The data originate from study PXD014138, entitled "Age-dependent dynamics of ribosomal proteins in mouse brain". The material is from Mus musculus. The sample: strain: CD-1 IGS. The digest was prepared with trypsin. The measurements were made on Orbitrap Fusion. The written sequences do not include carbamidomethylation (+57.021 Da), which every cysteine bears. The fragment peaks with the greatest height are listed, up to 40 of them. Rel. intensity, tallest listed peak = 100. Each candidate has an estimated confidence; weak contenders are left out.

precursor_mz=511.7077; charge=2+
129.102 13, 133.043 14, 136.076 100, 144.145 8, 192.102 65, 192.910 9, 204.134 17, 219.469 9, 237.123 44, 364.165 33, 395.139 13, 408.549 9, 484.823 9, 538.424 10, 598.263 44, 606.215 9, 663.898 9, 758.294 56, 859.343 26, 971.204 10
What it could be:
- YTCSFCGK: 99%
Elemental formula: C43H63N11O14S2; Calculated mass: 1021.3997 Da; Precursor error: +1.1 ppm; Share of listed intensity explained: 71%; Bond coverage: 5 of 7; Protein: Large ribosomal subunit protein eL43 (Rpl37a, P61514); Location: 37-44; Species: Mus musculus; Precursor neutral mass: 1021.401 Da
Assigned peaks:
136.076 → imm(Y)
758.294 → y_6
237.123 → a_2
598.263 → y_5
364.165 → y_3
859.343 → y_7
204.134 → y_2
133.043 → imm(C(cam))
395.139 → internal-CSF
129.102 → y_1-18